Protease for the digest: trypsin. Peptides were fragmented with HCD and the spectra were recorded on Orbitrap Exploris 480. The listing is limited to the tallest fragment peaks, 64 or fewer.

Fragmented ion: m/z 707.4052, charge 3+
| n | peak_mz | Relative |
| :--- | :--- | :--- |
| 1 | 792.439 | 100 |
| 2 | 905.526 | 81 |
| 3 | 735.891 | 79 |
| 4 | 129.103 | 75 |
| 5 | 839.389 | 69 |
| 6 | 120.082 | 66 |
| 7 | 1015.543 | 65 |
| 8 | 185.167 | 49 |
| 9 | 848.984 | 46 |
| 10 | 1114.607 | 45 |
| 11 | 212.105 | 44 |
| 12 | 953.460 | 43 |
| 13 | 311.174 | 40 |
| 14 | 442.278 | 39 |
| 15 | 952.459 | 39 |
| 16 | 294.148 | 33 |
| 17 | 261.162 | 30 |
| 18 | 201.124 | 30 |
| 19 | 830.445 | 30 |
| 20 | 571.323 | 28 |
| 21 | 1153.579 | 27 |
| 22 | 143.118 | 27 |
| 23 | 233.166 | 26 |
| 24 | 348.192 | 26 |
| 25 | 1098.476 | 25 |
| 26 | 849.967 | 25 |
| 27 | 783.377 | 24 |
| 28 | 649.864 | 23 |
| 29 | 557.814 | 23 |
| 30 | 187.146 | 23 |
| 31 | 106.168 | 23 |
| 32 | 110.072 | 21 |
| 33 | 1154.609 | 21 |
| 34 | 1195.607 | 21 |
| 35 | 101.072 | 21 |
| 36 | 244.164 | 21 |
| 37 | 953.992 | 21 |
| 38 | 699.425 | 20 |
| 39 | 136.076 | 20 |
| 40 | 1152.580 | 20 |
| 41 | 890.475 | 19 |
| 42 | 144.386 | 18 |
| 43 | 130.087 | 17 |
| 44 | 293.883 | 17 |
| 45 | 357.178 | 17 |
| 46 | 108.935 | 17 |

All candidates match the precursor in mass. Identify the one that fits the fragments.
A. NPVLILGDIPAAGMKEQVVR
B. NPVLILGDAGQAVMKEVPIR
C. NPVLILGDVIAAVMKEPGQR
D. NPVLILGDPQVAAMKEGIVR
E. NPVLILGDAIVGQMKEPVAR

Candidate E, NPVLILGDAIVGQMKEPVAR. b and y ion matches: 7 for A, 7 for B, 8 for C, 7 for D and 14 for E.

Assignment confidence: high
Labelled peaks:
  101.072 immonium Q
  212.105 b(2)+
  294.148 b(3)-NH3+
  311.174 b(3)+
  357.178 int LGDA
  442.278 y(4)+
  557.814 y(10)++
  571.323 y(5)+
  649.864 y(12)++
  699.425 y(6)+
  735.891 y(14)++
  792.439 y(15)++
  830.445 y(7)+
  848.984 y(16)++
  905.526 y(17)++
  1015.543 y(9)+
  1114.607 y(10)+